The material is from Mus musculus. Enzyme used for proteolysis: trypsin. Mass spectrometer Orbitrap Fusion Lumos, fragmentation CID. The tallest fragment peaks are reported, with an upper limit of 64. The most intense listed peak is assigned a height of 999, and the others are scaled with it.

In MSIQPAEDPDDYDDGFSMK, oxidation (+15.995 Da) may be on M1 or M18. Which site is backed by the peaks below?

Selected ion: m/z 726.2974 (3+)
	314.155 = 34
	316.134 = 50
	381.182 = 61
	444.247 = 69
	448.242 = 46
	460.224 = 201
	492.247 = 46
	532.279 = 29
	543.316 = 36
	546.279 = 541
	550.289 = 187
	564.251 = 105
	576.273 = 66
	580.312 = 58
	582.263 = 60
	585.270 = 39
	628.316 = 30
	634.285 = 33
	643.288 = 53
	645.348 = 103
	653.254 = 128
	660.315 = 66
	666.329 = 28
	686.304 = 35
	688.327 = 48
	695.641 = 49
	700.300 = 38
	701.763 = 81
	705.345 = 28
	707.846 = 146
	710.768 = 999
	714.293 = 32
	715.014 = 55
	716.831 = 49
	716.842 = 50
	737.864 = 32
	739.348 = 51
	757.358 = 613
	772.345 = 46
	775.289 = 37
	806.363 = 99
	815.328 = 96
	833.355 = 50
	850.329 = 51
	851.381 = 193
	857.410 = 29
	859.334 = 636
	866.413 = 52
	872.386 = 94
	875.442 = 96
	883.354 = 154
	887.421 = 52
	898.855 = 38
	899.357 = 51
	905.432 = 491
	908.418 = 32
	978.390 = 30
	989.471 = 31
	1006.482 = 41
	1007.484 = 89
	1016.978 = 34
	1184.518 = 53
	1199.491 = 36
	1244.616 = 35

The ions y12++ at 710.768, b7 at 757.358 and y15++ at 859.334 fit M18 and not M1. The modification is on M18: MSIQPAEDPDDYDDGFSM[Oxidation]K.

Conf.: 99%
Peaks accounted for:
y3 +SM[Oxidation]K: 381.182
y5 +GF: 585.270
y6 +D: 700.300
y7 +D: 815.328
y8 +Y: 978.390
y11++ +PDD: 653.254
y12++ +D: 710.768
y13++ +E: 775.289
y15++ +PA: 859.334
b4: 460.224
b6 +PA: 628.316
b7 +E: 757.358
b8 +D: 872.386
b11 +PDD: 1199.491
y12-H2O++: 701.763
y15-H2O++: 850.329
b3-H2O: 314.155
b7-H2O: 739.348